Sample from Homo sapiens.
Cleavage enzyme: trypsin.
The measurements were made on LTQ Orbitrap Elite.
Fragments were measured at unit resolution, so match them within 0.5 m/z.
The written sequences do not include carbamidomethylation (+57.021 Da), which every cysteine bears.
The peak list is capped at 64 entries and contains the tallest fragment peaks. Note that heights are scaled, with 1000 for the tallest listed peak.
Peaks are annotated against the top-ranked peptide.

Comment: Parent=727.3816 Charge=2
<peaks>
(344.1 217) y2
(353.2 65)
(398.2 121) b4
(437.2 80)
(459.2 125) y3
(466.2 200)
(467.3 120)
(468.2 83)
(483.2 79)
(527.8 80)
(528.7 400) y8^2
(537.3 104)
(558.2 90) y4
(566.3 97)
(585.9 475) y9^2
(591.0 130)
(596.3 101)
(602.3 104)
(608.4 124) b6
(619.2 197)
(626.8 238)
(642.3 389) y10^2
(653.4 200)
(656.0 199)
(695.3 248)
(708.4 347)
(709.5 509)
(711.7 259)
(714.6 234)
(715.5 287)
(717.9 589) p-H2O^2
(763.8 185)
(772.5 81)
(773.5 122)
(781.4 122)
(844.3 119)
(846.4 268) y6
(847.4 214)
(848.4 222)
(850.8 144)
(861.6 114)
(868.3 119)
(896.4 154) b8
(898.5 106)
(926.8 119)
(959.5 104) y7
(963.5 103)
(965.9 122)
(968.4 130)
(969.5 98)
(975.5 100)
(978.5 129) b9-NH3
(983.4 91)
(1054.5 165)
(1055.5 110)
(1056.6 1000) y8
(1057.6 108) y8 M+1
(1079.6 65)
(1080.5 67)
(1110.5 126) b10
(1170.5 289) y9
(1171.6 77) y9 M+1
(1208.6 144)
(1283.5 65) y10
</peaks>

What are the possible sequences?
AVLNPLCQVDYR[Label:13C(6)]
Confidence: 0.99
Runners-up: nothing close

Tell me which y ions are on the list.
y2, y3, y4, y6, y7, y8, y9 and y10.

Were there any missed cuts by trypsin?
None.

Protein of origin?
Protein transport protein Sec23A (SEC23A, Q15436), residues 68 to 79; the same sequence is also encoded elsewhere (other genes: 1).

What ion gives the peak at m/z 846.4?
m/z 846.4 is assigned as y6, that is, the last 6 residues (CQVDYR), charge 1+.